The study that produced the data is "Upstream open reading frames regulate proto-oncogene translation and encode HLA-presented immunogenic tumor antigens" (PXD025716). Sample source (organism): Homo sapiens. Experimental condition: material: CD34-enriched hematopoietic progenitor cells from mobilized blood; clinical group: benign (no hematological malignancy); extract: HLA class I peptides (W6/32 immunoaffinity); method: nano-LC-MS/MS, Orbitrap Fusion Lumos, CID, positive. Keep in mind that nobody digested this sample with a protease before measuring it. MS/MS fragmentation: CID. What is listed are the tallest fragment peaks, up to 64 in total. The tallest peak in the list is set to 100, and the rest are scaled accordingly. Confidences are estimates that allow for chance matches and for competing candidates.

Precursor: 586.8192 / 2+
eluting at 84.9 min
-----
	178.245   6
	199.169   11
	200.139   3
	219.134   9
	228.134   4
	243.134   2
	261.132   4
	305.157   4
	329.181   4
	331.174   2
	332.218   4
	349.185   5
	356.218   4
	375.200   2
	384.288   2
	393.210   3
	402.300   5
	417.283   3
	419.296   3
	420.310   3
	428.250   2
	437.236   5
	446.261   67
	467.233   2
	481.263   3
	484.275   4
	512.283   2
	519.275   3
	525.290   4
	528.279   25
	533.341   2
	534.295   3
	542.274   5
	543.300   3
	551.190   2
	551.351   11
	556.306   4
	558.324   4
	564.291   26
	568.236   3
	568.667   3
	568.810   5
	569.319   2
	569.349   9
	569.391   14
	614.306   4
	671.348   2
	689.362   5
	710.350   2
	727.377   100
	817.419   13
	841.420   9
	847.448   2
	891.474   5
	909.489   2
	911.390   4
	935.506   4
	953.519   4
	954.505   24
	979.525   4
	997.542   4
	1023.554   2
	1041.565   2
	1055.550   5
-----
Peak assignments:
* 219.134 = y(2) +TV
* 332.218 = y(3) +I
* 446.261 = y(4) +N
* 689.362 = y(6) +GW
* 817.419 = y(7) +Q
* 243.134 = b(2) +EL
* 356.218 = b(3) +I
* 484.275 = b(4) +Q
* 727.377 = b(6) +GW
* 841.420 = b(7) +N
* 954.505 = b(8) +I
* 1055.550 = b(9) +T
* 428.250 = y(4)-H2O
* 671.348 = y(6)-H2O
* 710.350 = b(6)-NH3
* 200.139 = NI-CO internal
* 228.134 = NI internal
* 329.181 = NIT internal
Shortlist:
#1 ELIQGWNITV | 99%
Molecular formula: C54H85N13O16; Calculated monoisotopic mass: 1171.6237 Da; Precursor error: +0.1 ppm; Measured neutral mass: 1171.624 Da